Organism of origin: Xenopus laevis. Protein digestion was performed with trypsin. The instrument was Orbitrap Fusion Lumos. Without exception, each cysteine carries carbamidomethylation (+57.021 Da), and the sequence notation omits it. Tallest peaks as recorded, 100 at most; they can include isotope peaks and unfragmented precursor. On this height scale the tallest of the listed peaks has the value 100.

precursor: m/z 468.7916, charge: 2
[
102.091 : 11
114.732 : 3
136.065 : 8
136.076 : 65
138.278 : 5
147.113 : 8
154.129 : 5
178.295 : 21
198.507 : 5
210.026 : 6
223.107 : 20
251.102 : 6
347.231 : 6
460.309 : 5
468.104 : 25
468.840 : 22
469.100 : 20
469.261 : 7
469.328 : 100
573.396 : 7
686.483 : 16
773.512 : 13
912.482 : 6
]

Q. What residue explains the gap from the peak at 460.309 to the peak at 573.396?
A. Measured gap 113.087 versus residue mass 113.084: a match to leucine or isoleucine (L/I).

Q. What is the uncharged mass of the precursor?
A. It comes to 935.569 Da, via (m/z − 1.00728) × 2.

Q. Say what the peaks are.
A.
| m/z | ion |
|---|---|
| 147.113 | y1 |
| 460.309 | y4 |
| 573.396 | y5 |
| 686.483 | y6 |
| 773.512 | y7 |
| 251.102 | b2 |
| 223.107 | a2 |
| 136.076 | Imm-Y |

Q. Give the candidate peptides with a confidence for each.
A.
#1 YSLLTLVK [99%]

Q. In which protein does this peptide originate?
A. KIAA1109 L homeolog isoform X1 (kiaa1109.L, A0A8J1M4P9), residues 601 to 608 (not unique: other genes encoding it, 1).

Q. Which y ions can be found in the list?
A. y1, y4, y5, y6 and y7.

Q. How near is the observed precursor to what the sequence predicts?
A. With a calculated m/z of 468.7919, the error comes to -0.6 ppm.